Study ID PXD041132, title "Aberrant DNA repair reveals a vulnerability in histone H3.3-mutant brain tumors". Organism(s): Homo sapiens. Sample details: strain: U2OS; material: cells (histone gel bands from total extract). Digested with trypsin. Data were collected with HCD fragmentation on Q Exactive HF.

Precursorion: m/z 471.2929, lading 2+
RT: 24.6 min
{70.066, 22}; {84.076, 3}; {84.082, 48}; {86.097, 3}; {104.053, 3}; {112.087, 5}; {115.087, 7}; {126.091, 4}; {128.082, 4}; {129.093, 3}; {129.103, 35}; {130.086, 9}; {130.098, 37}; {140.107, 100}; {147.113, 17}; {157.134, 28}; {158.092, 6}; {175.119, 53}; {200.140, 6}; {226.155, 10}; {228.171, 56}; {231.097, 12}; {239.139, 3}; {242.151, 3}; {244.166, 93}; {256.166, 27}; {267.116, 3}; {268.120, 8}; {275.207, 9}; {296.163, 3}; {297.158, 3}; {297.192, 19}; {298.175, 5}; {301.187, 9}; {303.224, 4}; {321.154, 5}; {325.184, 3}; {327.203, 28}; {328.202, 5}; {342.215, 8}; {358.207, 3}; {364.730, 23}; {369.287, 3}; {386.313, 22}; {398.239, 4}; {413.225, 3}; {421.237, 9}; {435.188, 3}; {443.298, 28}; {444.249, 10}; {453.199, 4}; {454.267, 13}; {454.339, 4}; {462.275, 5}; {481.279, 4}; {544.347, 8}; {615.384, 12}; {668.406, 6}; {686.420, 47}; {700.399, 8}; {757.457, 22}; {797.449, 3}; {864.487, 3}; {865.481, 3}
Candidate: K(+56.03)AAATPAKK
Match confidence: fairly confident
Mods: propionylation on K1; Formula: C42H76N12O12; Monoisotopic mass: 940.5706 Da; Error: +0.7 ppm; Matched intensity: 45%; From protein: Nucleolin (NCL, P19338); Residues: 88-96; Measured neutral mass: 940.571 Da
Labelled peaks: [(70.066, "P immonium"), (84.082, "K-NH3 immonium"), (129.103, "y1-H2O+"), (130.086, "y1-NH3+"), (147.113, "y1+"), (157.134, "a1+"), (228.171, "a2+"), (239.139, "b2-NH3+"), (256.166, "b2+"), (275.207, "y2+"), (297.192, "internal-PAK"), (325.184, "b7-H2O++"), (327.203, "b3+"), (398.239, "b4+"), (443.298, "y4+"), (481.279, "b5-H2O+"), (544.347, "y5+"), (615.384, "y6+"), (668.406, "y7-H2O+"), (686.420, "y7+"), (757.457, "y8+")]